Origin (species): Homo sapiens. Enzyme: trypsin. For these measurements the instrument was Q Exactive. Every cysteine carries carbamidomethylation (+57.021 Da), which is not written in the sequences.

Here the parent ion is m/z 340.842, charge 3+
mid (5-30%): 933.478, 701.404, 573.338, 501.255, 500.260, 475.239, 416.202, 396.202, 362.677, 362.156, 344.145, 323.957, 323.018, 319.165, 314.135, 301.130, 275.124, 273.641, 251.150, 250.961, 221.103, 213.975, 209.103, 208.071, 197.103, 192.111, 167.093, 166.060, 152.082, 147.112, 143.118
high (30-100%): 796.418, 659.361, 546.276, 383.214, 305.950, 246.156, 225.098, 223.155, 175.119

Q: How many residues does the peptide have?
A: Length: 8 residues.

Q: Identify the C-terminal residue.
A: The residue is arginine (R).

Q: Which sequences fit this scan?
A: SHHLYHAR
ID confidence: 0.99

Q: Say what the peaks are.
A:
175.12  y1
192.11  y3++
197.10  a2
209.10  int(HA)
223.16  int(HL-CO)
225.10  b2
246.16  y2
251.15  int(HL)
273.64  y4++
275.12  int(HH)
301.13  int(YH)
344.15  b3-H2O
362.16  b3
383.21  y3
475.24  b4
546.28  y4
659.36  y5
796.42  y6
933.48  y7

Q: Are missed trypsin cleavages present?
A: No, none.

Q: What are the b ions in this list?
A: b2, b3 and b4.

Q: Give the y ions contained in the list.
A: y1, y2, y3, y4, y5, y6 and y7.

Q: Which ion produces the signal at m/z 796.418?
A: The ion observed at m/z 796.418 is y6. It represents the last 6 residues (HLYHAR), charge 1+.